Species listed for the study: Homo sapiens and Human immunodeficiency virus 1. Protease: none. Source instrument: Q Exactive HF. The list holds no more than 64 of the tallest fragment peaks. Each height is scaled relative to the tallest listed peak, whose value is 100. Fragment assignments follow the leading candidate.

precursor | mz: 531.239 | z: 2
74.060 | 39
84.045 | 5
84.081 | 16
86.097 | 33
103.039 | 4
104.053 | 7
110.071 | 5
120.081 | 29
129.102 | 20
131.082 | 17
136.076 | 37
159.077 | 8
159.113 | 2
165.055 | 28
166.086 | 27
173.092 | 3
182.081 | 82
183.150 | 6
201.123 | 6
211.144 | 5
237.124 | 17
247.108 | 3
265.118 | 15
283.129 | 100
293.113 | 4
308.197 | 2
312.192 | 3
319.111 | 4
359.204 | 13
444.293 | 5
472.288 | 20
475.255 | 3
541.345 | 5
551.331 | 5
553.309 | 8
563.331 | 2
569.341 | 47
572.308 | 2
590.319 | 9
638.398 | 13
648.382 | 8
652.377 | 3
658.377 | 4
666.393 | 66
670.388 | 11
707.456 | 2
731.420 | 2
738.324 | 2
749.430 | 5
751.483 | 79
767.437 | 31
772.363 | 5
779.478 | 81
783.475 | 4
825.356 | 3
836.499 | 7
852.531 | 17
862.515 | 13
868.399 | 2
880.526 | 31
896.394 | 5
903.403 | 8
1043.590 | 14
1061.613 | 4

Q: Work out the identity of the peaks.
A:
y1 166.086
y2 237.124
y6 772.363
y7 903.403
b2 159.077
b7 825.356
b8 896.394
a2 131.082
a8 868.399
immonium T 74.060
immonium M 104.053
immonium F 120.081
immonium Y 136.076

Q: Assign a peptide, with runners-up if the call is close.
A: SAMDRYTAF
Assignment confidence: 95%
Another precursor seems to contribute: TTRLPPITY (2+, m/z 531.30): y1 182.081, y2 283.129, b3 359.204, b4 472.288, b5 569.341, y5 590.319, b6 666.393, b7 779.478, b8 880.526